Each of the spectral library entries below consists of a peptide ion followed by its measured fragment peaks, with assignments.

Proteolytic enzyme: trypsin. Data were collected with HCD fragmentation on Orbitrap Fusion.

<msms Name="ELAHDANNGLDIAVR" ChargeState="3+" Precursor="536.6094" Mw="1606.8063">
<mass_to_charge>141.066 143.118 147.113 157.134 159.076 169.134 171.113 173.430 175.119 180.102 185.129 187.071 197.128 201.123 218.150 229.118 257.161 261.127 269.143 274.187 279.134 281.051 289.187 299.062 300.156 322.188 325.198 345.224 390.206 416.036 418.230 448.732 454.728 458.309 475.585 504.261 517.301 552.216 568.782 573.335 636.308 646.340 650.363 664.346 666.348 686.419 712.873 743.443 749.419 750.345 775.384 779.405 813.418 859.485 896.452 905.370 908.446 922.402 960.456 1007.514 1100.559 1136.557 1150.514 1207.591</mass_to_charge>
<y>8 11 22 69 14 7 9 13 26 48 13 13 7 17 18 13 8 13 36 15 17 10 18 19 15 10 9 45 8 8 12 8 24 49 19 9 11 8 14 100 8 10 9 28 15 8 79 13 31 8 9 20 34 11 13 8 33 41 8 19 8 20 7 14</y>
<ann>"" "" "" "" "" "" "" "" "y1" "" "" "" "" "" "" "" "y2-17" "" "" "y2" "" "" "" "" "internal DIA" "internal LAH" "" "y3" "" "" "" "" "" "y4" "" "" "" "" "" "y5" "" "" "" "" "" "y6" "" "y7" "" "" "" "" "" "" "" "b9-17" "" "b9" "" "" "" "" "b11" ""</ann>
</msms>
Confidence in the match: near certain

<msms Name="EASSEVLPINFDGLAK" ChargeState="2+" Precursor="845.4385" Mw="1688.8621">
<mass_to_charge>147.113 157.061 159.076 173.429 183.149 187.071 199.071 211.144 217.082 218.150 228.098 256.093 262.118 274.104 286.103 304.115 312.155 325.114 325.188 330.166 343.125 357.140 375.152 385.135 388.255 399.189 417.198 427.147 427.181 444.259 454.158 472.168 472.256 487.767 490.178 498.220 503.283 567.241 575.267 585.252 585.337 587.284 603.263 632.341 650.351 671.321 700.367 729.395 740.361 747.368 757.386 764.393 811.397 828.426 877.481 956.519 957.510 974.530 974.648 1069.607 1070.601 1087.615 1200.697 1329.745</mass_to_charge>
<y>2 3 9 8 4 12 5 2 7 3 2 7 3 10 9 6 3 7 6 9 9 2 3 7 24 4 4 2 2 2 8 25 5 5 22 3 24 4 6 9 2 6 13 3 13 2 3 4 3 3 4 20 3 4 4 7 6 100 3 3 3 31 8 4</y>
<ann>"y1" "" "internal AS" "" "internal LP-28" "" "internal SE-18" "internal LP" "internal SE" "y2" "" "" "internal NF" "" "internal SSE-18" "internal SSE" "" "" "internal PIN" "" "" "b4-18" "b4" "" "y4" "" "" "" "" "" "" "" "internal PINF" "y9^2" "" "" "y5" "" "a6" "b6-18" "y11-17^2" "internal PINFD" "b6" "y6-18" "y6" "" "" "" "" "y7-17" "" "y7" "" "" "y8" "y9-18" "y9-17" "y9" "" "y10-18" "y10-18 isotope" "y10" "" ""</ann>
</msms>
Confidence in the match: very likely